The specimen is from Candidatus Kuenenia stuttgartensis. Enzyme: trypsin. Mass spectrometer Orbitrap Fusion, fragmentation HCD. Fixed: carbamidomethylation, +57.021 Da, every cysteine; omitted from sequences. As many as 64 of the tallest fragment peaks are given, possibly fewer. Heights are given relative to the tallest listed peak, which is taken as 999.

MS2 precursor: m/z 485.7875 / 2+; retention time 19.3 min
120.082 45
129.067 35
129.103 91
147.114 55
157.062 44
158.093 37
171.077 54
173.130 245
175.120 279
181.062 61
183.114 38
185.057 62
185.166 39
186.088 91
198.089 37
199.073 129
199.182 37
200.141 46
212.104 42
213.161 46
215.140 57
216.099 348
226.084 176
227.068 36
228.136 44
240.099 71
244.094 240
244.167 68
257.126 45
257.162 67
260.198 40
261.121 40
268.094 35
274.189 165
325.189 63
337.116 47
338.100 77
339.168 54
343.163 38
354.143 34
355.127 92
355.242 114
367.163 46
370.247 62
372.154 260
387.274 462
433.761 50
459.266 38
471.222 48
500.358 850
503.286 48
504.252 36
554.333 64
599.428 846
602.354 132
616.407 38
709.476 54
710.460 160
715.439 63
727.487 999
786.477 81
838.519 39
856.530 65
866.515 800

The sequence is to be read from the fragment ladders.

Precursor m/z 485.7875 at 2+ works out to 969.560 Da neutral mass.

y series from the C-terminal end, starting value H2O + H+ (19.018):
y1 175.120: +156.102 = R
y2 274.189: +99.069 = V
y3 387.274: +113.085 = L/I
y4 500.358: +113.084 = L/I
y5 599.428: +99.070 = V
y6 727.487: +128.059 = Q
y7 856.530: +129.043 = E
From the final y ion to the whole peptide (MH+): 114.04 = N

b series, N-terminal residue first, counted from a proton (1.007):
b2 244.094: +243.087 = a gap that may be D + Q, or E + N, or G + W (this step gives no order)
b3 372.154: +128.060 = Q
b4 471.222: +99.068 = V

The match is the peptide NEQVILVR. Its calculated mass is 969.561 Da. Note that the steps do not separate L from I.

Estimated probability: 99%
Peaks accounted for: y1-NH3 (158.093) | y1 (175.120) | int VI-CO (185.166) | int QV-CO (200.141) | int VI (213.161) | a2 (216.099) | b2-H2O (226.084) | b2-NH3 (227.068) | int QV (228.136) | b2 (244.094) | y2-NH3 (257.162) | y2 (274.189) | b3-H2O (354.143) | b3-NH3 (355.127) | y3-NH3 (370.247) | b3 (372.154) | y3 (387.274) | b4 (471.222) | y4 (500.358) | y5 (599.428) | y6-NH3 (710.460) | y6 (727.487) | y7-H2O (838.519) | y7 (856.530)